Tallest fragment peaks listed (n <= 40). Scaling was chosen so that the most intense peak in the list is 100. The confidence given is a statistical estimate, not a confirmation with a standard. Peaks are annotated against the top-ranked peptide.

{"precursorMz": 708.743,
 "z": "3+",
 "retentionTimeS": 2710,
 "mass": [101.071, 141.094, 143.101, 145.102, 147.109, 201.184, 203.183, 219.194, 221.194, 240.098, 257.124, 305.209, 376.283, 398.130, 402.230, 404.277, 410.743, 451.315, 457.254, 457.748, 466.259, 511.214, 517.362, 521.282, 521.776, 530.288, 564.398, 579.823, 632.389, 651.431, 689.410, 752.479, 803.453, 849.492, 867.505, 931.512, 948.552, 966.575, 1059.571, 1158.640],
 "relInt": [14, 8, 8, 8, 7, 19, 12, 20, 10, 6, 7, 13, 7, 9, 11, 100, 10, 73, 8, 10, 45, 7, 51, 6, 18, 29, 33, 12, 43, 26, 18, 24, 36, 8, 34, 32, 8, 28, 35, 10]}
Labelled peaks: imm. Q at 101.07, internal-QQ at 257.12, tag ion at 305.21, a(1) at 376.28, b(1) at 404.28, y(1) at 451.32, b(2) at 517.36, y(2) at 564.40, b(3) at 632.39, y(3) at 651.43, b(4) at 689.41, y(4) at 752.48, b(5) at 803.45, y(5)-H2O at 849.49, y(5) at 867.51, b(6) at 931.51, y(6)-H2O at 948.55, y(6) at 966.58, b(7) at 1059.57, b(8) at 1158.64
Sequence: [iTRAQ8plex]-VLN[Deamidated]GNQQVVDTSLK[iTRAQ8plex]
Certainty: high, 99%
Competing matches: none
Modifications: an iTRAQ 8-plex tag on the N-terminus, deamidation on N3 and an iTRAQ 8-plex tag on K14
Molecular formula: C78[13C]14H158N24[15N]2O30
Bonds covered: 13 of 13
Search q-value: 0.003
Observed mass: 2123.207 Da
Order not shown by the fragments: none

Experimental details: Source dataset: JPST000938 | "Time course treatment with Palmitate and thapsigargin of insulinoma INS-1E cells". The sample was taken from Rattus rattus. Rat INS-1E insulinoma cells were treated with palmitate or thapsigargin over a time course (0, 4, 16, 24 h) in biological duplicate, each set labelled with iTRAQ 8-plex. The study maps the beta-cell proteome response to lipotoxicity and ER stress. Recorded for this sample: material: INS-1E insulinoma cells; strain: INS-1E. Enzyme used for proteolysis: trypsin. Setup: LTQ Orbitrap Velos, HCD.